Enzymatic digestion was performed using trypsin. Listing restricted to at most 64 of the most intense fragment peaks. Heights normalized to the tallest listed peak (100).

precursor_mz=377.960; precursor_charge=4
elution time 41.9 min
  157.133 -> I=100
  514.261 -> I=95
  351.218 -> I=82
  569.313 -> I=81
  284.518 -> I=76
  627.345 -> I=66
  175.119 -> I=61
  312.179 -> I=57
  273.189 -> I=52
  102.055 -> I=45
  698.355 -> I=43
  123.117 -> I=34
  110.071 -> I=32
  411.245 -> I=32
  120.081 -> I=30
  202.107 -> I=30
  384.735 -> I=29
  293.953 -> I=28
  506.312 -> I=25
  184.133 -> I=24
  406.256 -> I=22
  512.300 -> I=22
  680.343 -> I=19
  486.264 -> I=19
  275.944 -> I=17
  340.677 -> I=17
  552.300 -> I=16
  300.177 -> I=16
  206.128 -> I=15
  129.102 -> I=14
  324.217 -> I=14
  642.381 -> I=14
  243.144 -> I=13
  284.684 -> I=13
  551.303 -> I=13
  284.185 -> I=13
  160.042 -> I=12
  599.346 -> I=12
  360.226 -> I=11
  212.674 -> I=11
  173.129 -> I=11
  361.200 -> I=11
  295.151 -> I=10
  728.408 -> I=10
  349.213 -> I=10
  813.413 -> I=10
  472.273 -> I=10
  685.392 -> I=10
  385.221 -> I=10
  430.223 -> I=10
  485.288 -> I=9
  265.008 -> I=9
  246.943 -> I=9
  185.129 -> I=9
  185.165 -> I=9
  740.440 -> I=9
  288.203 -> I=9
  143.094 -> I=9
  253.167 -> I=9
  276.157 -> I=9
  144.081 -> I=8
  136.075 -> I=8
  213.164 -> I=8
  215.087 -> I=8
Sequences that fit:
1) ALLRDEIEGTVHR, probability 99%
Modifications: none
Calculated monoisotopic mass: 1507.8107 Da
Bond coverage: 7 of 12
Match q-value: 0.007
Stretches of unproven order: A1-L2, L3-I7
Marked peaks:
  175.119 y1
  312.179 y2
  411.245 y3
  206.128 y3^2
  512.300 y4
  569.313 y5
  698.355 y6
  185.129 b2
  295.151 y2-NH3
  551.303 y5-H2O
  276.157 y5-H2O^2
  680.343 y6-H2O
  340.677 y6-H2O^2
  157.133 a2
  385.221 int LRD
  514.261 int LRDE
  102.055 E immonium
  110.071 H immonium